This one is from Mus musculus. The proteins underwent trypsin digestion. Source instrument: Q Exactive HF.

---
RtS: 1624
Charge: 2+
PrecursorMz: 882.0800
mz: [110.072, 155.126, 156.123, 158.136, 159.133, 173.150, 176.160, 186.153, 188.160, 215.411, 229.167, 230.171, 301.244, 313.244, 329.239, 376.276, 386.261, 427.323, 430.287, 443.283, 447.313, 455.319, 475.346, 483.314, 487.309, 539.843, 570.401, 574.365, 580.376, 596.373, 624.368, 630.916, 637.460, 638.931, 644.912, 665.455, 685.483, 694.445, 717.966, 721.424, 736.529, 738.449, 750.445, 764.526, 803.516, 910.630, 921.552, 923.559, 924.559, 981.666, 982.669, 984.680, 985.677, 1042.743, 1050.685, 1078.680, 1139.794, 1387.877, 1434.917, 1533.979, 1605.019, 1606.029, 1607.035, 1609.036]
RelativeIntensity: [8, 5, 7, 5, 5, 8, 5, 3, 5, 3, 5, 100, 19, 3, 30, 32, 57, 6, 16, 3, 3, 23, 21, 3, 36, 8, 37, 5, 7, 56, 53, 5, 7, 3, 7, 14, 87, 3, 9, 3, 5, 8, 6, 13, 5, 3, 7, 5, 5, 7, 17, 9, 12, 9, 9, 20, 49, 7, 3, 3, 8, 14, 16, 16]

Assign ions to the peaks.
{"Imm-H": 110.072, "intact tag": 230.171, "a1": 301.244, "b1": 329.239, "y1": 376.276, "PK[TMT6plex]-CO internal": 427.323, "b2": 430.287, "PK[TMT6plex] internal": 455.319, "y2": 475.346, "b3": 487.309, "b6++": 539.843, "y6++": 570.401, "a4": 596.373, "b4": 624.368, "y7++": 638.931, "b8++": 644.912, "PK[TMT6plex]PI internal": 665.455, "y4": 685.483, "b9++": 694.445, "y9++": 717.966, "b5": 721.424, "PK[TMT6plex]PIV internal": 764.526, "y5": 1042.743, "a6": 1050.685, "b6": 1078.680, "y6": 1139.794, "b9": 1387.877, "y9": 1434.917}

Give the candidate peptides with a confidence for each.
[TMT6plex]-VTGHPK[TMT6plex]PIVK[TMT6plex] - very strong

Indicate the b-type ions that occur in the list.
b1, b2, b3, b4, b5, b6, b8 and b9.

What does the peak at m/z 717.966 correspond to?
m/z 717.966 = y9++; the last 9 residues (TGHPKPIVK), charge 2+.